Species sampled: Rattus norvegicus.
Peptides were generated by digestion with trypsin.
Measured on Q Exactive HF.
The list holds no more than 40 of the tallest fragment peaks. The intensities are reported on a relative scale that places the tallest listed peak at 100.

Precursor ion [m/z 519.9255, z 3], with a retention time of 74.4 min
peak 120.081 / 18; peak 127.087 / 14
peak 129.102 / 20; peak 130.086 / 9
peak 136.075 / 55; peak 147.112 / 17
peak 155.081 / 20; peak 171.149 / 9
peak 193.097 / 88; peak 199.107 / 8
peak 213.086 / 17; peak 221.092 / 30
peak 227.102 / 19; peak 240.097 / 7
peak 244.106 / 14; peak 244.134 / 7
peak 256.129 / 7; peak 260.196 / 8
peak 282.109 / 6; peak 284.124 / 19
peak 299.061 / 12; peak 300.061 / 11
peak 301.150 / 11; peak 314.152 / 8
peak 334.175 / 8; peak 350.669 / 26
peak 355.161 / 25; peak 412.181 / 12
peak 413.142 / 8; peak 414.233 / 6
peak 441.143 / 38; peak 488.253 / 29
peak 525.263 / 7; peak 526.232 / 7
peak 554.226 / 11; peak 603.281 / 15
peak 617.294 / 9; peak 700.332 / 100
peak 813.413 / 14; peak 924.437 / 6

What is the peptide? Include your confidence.
GYLGPEQLPDC[+125.0477]LK (confidence 0.99)

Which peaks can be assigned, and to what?
127.087 is internal-GP-CO | 129.102 is y1-H2O | 130.086 is y1-NH3 | 136.075 is imm Y | 147.112 is y1 | 155.081 is internal-GP | 193.097 is a2 | 199.107 is internal-PE-CO | 213.086 is internal-PD | 221.092 is b2 | 227.102 is internal-PE | 260.196 is y2 | 284.124 is internal-GPE | 334.175 is b3 | 350.669 is y5^2 | 355.161 is internal-PEQ | 412.181 is internal-GPEQ | 441.143 is internal-PDC[+125.0477] | 488.253 is b5 | 554.226 is internal-LPDC[+125.0477] | 603.281 is y4 | 617.294 is b6 | 700.332 is y5 | 813.413 is y6